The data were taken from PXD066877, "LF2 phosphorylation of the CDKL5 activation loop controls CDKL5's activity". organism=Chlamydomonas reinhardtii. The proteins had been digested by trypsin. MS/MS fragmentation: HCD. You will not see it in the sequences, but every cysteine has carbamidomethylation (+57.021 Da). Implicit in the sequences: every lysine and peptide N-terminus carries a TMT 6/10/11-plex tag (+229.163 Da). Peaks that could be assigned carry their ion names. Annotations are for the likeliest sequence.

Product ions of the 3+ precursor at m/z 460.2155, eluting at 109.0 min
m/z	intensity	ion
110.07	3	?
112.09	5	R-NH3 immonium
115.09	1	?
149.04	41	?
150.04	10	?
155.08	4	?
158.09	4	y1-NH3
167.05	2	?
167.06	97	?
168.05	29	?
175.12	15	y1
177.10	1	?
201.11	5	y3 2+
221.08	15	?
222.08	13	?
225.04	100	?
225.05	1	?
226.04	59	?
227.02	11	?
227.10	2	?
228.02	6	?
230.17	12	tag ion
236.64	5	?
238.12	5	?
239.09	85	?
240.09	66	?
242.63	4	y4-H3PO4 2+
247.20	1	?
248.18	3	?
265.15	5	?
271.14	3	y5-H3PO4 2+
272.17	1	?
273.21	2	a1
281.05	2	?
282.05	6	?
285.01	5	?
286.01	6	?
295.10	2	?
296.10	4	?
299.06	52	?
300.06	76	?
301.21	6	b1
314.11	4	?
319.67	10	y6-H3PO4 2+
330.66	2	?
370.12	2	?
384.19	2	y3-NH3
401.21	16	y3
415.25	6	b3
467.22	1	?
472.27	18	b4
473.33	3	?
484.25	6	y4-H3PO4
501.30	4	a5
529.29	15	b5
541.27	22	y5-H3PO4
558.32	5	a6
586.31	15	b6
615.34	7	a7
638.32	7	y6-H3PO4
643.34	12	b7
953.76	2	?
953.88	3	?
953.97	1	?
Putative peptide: AGGGGGGPGT(+79.97)PER - 99%
Modified residues: phosphorylation on T10
Elemental formula: C50[13C]4H89N17[15N]O22P
Calculated mass: 1377.6241 Da
Error: +0.4 ppm
Matched intensity: 21%
Protein match: Uncharacterized protein (CHLRE_14g630200v5, A0A2K3CYM6)
Neutral mass: 1377.625 Da